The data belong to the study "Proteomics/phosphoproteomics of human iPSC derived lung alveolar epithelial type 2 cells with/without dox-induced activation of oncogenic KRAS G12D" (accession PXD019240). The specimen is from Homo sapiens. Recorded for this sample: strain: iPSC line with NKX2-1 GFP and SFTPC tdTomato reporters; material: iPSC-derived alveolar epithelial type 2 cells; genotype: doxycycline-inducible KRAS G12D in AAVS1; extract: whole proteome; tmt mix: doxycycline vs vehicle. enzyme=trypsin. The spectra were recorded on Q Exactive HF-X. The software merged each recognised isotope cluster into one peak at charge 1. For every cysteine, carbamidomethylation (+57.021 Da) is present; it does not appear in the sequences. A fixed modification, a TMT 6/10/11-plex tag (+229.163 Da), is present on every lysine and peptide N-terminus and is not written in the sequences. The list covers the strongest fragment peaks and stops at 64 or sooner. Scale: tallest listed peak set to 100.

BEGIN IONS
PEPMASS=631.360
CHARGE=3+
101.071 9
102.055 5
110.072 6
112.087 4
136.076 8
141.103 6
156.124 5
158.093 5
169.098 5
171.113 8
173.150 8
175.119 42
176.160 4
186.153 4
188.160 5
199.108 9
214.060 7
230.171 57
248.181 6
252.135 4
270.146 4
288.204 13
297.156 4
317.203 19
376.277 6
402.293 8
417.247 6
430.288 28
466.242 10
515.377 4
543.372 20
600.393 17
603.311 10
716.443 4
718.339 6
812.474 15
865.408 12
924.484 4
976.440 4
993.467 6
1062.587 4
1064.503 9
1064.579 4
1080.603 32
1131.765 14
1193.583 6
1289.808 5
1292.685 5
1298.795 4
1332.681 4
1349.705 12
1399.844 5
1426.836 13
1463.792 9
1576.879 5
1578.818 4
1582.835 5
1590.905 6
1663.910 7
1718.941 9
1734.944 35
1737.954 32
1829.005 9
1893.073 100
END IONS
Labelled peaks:
101.071 immonium Q
102.055 immonium E
112.087 immonium R-NH3
136.076 immonium Y
158.093 y1-NH3
175.119 y1
230.171 intact tag
317.203 b1
402.293 a2
430.288 b2
466.242 y3
515.377 a3
543.372 b3
600.393 b4
812.474 b6
1062.587 y6-H2O
1080.603 y6
1292.685 y8
1332.681 y9-NH3
1349.705 y9
1426.836 b9
What it could be:
1) SLIGPDQKEYQR	99%
Elemental formula: C78[13C]8H140N20[15N]2O25 | Calculated mass: 1891.0569 Da | Cleavages seen: 7 of 11 | Protein match: Dedicator of cytokinesis protein 7 (DOCK7, Q96N67) | Species: Homo sapiens